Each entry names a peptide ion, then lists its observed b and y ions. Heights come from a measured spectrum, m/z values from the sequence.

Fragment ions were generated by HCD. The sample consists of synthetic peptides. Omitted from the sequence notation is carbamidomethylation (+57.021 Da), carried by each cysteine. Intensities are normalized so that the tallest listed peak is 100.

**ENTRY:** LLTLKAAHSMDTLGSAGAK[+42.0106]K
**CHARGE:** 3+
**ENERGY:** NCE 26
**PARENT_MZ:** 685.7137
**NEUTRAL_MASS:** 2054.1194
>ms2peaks
m_z 147.113 | height 22 | ion y1
m_z 227.175 | height 27 | ion b2
m_z 317.218 | height 12 | ion y2
m_z 328.223 | height 14 | ion b3
m_z 424.771 | height 11 | ion b8 2+
m_z 445.277 | height 15 | ion y4
m_z 468.287 | height 19 | ion b9 2+
m_z 516.314 | height 15 | ion y5
m_z 533.807 | height 4 | ion b10 2+
m_z 591.321 | height 46 | ion b11 2+
m_z 603.346 | height 20 | ion y6
m_z 641.845 | height 30 | ion b12 2+
m_z 660.367 | height 100 | ion y7
m_z 672.832 | height 14 | ion y13 2+
m_z 698.387 | height 27 | ion b13 2+
m_z 726.898 | height 10 | ion b14 2+
m_z 743.870 | height 16 | ion y15 2+
m_z 770.414 | height 4 | ion b15 2+
m_z 773.452 | height 24 | ion y8
m_z 805.932 | height 4 | ion b16 2+
m_z 807.917 | height 30 | ion y16 2+
m_z 834.443 | height 3 | ion b17 2+
m_z 864.459 | height 23 | ion y17 2+
m_z 874.499 | height 20 | ion y9
m_z 914.983 | height 72 | ion y18 2+
m_z 989.526 | height 23 | ion y10
m_z 1120.567 | height 5 | ion y11
m_z 1207.599 | height 10 | ion y12

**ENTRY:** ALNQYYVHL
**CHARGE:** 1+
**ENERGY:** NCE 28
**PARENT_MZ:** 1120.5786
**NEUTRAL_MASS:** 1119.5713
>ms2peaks
m_z 185.128 | height 3 | ion b2
m_z 269.161 | height 100 | ion y2
m_z 299.171 | height 8 | ion b3
m_z 368.229 | height 34 | ion y3
m_z 427.230 | height 22 | ion b4
m_z 531.293 | height 52 | ion y4
m_z 590.293 | height 43 | ion b5
m_z 694.356 | height 24 | ion y5
m_z 753.357 | height 48 | ion b6
m_z 822.414 | height 8 | ion y6
m_z 852.425 | height 42 | ion b7
m_z 936.457 | height 13 | ion y7
m_z 989.484 | height 78 | ion b8

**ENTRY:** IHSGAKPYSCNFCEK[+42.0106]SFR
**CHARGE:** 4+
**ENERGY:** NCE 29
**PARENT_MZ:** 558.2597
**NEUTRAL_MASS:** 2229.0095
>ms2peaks
m_z 175.119 | height 16 | ion y1
m_z 251.150 | height 57 | ion b2
m_z 290.166 | height 10 | ion y4 2+
m_z 297.672 | height 3 | ion b6 2+
m_z 322.187 | height 19 | ion y2
m_z 338.182 | height 11 | ion b3
m_z 405.857 | height 3 | ion b11 3+
m_z 409.219 | height 100 | ion y3
m_z 427.730 | height 2 | ion b8 2+
m_z 434.703 | height 13 | ion y6 2+
m_z 454.880 | height 4 | ion b12 3+
m_z 466.241 | height 9 | ion b5
m_z 471.246 | height 14 | ion b9 2+
m_z 551.261 | height 24 | ion b10 2+
m_z 579.325 | height 76 | ion y4
m_z 608.282 | height 53 | ion b11 2+
m_z 681.817 | height 29 | ion b12 2+
m_z 708.367 | height 98 | ion y5
m_z 761.832 | height 3 | ion b13 2+
m_z 826.353 | height 14 | ion b14 2+
m_z 868.398 | height 59 | ion y6
m_z 1015.467 | height 3 | ion y7

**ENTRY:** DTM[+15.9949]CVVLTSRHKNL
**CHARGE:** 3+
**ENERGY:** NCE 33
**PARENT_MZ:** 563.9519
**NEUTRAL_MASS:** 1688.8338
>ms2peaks
m_z 132.102 | height 8 | ion y1
m_z 217.082 | height 33 | ion b2
m_z 246.145 | height 17 | ion y2
m_z 364.117 | height 12 | ion b3
m_z 374.240 | height 14 | ion y3
m_z 377.720 | height 4 | ion y6 2+
m_z 428.243 | height 24 | ion y7 2+
m_z 484.785 | height 38 | ion y8 2+
m_z 511.299 | height 6 | ion y4
m_z 524.148 | height 5 | ion b4
m_z 534.320 | height 80 | ion y9 2+
m_z 583.854 | height 49 | ion y10 2+
m_z 623.216 | height 4 | ion b5
m_z 663.869 | height 100 | ion y11 2+
m_z 667.400 | height 4 | ion y5
m_z 722.855 | height 3 | ion b12 2+
m_z 737.387 | height 53 | ion y12 2+
m_z 754.432 | height 14 | ion y6
m_z 855.480 | height 35 | ion y7
m_z 968.564 | height 25 | ion y8
m_z 1067.632 | height 20 | ion y9
m_z 1166.700 | height 3 | ion y10

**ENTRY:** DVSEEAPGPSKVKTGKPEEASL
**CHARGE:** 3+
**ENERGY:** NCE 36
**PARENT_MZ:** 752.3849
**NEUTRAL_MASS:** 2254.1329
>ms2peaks
m_z 132.102 | height 11 | ion y1
m_z 215.103 | height 65 | ion b2
m_z 219.134 | height 16 | ion y2
m_z 302.135 | height 16 | ion b3
m_z 419.214 | height 3 | ion y4
m_z 431.177 | height 8 | ion b4
m_z 560.220 | height 5 | ion b5
m_z 645.309 | height 41 | ion y6
m_z 713.365 | height 5 | ion b14 2+
m_z 735.912 | height 19 | ion y14 2+
m_z 764.422 | height 14 | ion y15 2+
m_z 773.404 | height 5 | ion y7
m_z 812.949 | height 100 | ion y16 2+
m_z 830.425 | height 11 | ion y8
m_z 848.467 | height 32 | ion y17 2+
m_z 854.449 | height 5 | ion b17 2+
m_z 912.989 | height 14 | ion y18 2+
m_z 918.971 | height 5 | ion b18 2+
m_z 931.473 | height 11 | ion y9
m_z 977.510 | height 3 | ion y19 2+
m_z 1021.026 | height 19 | ion y20 2+
m_z 1059.568 | height 14 | ion y10
m_z 1158.636 | height 5 | ion y11

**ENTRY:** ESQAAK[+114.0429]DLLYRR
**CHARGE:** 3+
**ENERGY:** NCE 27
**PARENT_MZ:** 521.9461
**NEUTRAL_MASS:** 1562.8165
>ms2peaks
m_z 175.119 | height 2 | ion y1
m_z 217.082 | height 2 | ion b2
m_z 304.187 | height 1 | ion y4 2+
m_z 345.140 | height 1 | ion b3
m_z 360.729 | height 16 | ion y5 2+
m_z 418.243 | height 9 | ion y6 2+
m_z 539.312 | height 24 | ion y7 2+
m_z 574.830 | height 68 | ion y8 2+
m_z 610.349 | height 100 | ion y9 2+
m_z 674.378 | height 32 | ion y10 2+
m_z 717.894 | height 13 | ion y11 2+
m_z 720.452 | height 2 | ion y5

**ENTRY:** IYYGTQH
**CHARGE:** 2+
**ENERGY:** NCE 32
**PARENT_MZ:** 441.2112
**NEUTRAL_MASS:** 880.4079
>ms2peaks
m_z 156.077 | height 100 | ion y1
m_z 277.155 | height 21 | ion b2
m_z 284.135 | height 13 | ion y2
m_z 303.138 | height 1 | ion y5 2+
m_z 385.183 | height 15 | ion y3
m_z 442.204 | height 48 | ion y4
m_z 605.268 | height 88 | ion y5
m_z 768.331 | height 28 | ion y6

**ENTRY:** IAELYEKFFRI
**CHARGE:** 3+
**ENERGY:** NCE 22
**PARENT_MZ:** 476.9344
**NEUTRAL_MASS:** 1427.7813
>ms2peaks
m_z 185.128 | height 12 | ion b2
m_z 314.171 | height 2 | ion b3
m_z 435.271 | height 1 | ion y3
m_z 501.774 | height 4 | ion y7 2+
m_z 558.316 | height 9 | ion y8 2+
m_z 582.340 | height 3 | ion y4
m_z 622.837 | height 58 | ion y9 2+
m_z 658.356 | height 100 | ion y10 2+

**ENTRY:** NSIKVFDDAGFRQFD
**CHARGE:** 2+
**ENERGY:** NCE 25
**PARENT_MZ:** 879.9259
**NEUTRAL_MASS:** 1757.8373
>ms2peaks
m_z 202.082 | height 29 | ion b2
m_z 281.113 | height 11 | ion y2
m_z 315.166 | height 58 | ion b3
m_z 409.172 | height 6 | ion y3
m_z 443.261 | height 12 | ion b4
m_z 542.330 | height 77 | ion b5
m_z 565.273 | height 8 | ion y4
m_z 675.844 | height 8 | ion b12 2+
m_z 689.398 | height 20 | ion b6
m_z 712.341 | height 5 | ion y5
m_z 722.846 | height 62 | ion y12 2+
m_z 739.873 | height 27 | ion b13 2+
m_z 769.363 | height 18 | ion y6
m_z 779.388 | height 29 | ion y13 2+
m_z 804.425 | height 32 | ion b7
m_z 813.407 | height 46 | ion b14 2+
m_z 822.904 | height 22 | ion y14 2+
m_z 840.400 | height 58 | ion y7
m_z 919.452 | height 29 | ion b8
m_z 955.427 | height 55 | ion y8
m_z 990.489 | height 9 | ion b9
m_z 1070.454 | height 39 | ion y9
m_z 1194.579 | height 4 | ion b11
m_z 1217.522 | height 100 | ion y10
m_z 1316.591 | height 75 | ion y11
m_z 1444.686 | height 25 | ion y12

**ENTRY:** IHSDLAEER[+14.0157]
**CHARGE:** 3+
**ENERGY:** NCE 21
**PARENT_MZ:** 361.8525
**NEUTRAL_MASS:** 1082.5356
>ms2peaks
m_z 189.135 | height 4 | ion y1
m_z 227.108 | height 1 | ion b4 2+
m_z 251.150 | height 4 | ion b2
m_z 259.632 | height 4 | ion y4 2+
m_z 318.177 | height 20 | ion y2
m_z 447.220 | height 54 | ion y3
m_z 453.209 | height 22 | ion b4
m_z 485.733 | height 100 | ion y8 2+
m_z 518.257 | height 13 | ion y4
m_z 566.293 | height 37 | ion b5
m_z 637.330 | height 6 | ion b6